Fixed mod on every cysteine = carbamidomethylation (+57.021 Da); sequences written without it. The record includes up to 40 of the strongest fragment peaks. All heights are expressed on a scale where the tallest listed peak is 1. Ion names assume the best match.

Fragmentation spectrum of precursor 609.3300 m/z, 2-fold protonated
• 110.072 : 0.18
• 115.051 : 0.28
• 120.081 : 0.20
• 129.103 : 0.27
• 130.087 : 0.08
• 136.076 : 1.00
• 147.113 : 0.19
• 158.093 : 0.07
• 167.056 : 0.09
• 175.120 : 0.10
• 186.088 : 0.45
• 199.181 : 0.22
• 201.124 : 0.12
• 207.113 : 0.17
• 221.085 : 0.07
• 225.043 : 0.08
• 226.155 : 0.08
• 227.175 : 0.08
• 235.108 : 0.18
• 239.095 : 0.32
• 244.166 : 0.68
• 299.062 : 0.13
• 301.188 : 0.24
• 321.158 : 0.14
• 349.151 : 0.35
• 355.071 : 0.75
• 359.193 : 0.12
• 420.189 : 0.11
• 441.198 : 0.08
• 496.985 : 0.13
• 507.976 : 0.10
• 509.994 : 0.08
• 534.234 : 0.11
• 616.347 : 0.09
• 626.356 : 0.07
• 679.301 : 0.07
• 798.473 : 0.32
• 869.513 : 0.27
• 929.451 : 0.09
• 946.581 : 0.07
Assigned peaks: {"y1 +K": 147.113, "y2 +P": 244.166, "y3 +D": 359.193, "y8": 798.473, "y9 +A": 869.513, "b1 +(carb)-A": 115.051, "b2 +A": 186.088, "b3 +Y": 349.151, "b4 +A": 420.189, "b6 +GG": 534.234, "y1-H2O": 129.103, "y1-NH3": 130.087, "y2-H2O": 226.155, "a2": 158.093, "a3": 321.158, "AY-CO internal": 207.113, "AY internal": 235.108, "imm(Y)": 136.076}
Proposed sequence: (carb)-AAYAGGLVLDPK
Conf.: 99%
Next best: none close
Modifications: carbamylation on the N-terminus
Chemical formula: C55H88N14O17
Monoisotopic mass: 1216.6452 Da
Precursor mass error: +0.2 ppm
Bonds covered: 8 of 11
Protein: DNA polymerase alpha catalytic subunit (POLA1, P09884)
Taxon: Homo sapiens
Observed mass: 1216.645 Da
Order not shown by the fragments: L7-L9

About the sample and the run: The sample comes from Homo sapiens. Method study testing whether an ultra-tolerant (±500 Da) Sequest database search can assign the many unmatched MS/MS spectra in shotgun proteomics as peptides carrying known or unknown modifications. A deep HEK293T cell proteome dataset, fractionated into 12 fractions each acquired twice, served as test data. Sample conditions: strain: HEK293T; material: cells; method: Q Exactive, data-dependent MS/MS. Proteolysis was carried out with trypsin. MS/MS fragmentation: HCD.